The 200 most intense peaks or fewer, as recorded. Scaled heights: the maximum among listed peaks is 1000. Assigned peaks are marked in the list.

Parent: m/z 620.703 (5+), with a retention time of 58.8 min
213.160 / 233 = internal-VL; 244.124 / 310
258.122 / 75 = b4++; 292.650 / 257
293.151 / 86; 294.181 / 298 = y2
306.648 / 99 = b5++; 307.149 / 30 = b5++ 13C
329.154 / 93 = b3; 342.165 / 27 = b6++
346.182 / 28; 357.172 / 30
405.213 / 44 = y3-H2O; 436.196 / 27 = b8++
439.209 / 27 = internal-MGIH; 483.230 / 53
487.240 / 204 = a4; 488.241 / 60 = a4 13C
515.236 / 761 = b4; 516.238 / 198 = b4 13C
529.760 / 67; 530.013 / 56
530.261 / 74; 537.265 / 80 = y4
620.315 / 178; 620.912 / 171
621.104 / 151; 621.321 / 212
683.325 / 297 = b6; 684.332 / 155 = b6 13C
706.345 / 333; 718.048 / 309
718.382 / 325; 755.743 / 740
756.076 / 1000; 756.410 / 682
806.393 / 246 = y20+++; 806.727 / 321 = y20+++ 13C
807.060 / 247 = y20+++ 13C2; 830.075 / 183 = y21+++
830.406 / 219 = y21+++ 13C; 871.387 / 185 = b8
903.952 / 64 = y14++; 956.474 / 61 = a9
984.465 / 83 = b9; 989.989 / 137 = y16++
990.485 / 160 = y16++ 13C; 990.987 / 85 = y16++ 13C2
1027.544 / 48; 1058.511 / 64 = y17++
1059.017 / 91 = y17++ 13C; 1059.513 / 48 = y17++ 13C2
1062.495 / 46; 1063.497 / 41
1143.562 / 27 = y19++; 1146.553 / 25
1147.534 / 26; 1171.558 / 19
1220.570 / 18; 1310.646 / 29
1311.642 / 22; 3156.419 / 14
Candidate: RDGWPAMGIHGDKSQQERDWVLNEFK
Confidence: fairly high, 90%
Modifications: none; Chemical formula: C136H203N41O41S; Intensity explained: 48%; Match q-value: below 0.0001; Species: Mus musculus; Order not shown by the fragments: R1-G3, G11-D12, K13-L22, N23-E24, F25-K26

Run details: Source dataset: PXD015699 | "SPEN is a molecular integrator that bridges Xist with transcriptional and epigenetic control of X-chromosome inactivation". Species of origin: Mus musculus. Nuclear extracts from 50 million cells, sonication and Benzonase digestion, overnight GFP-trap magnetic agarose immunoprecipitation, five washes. Sample details: material: nuclear extract; extract: GFP-trap immunoprecipitate. The digestion used trypsin. Fragmentation was carried out by HCD, with Q Exactive HF-X as the instrument.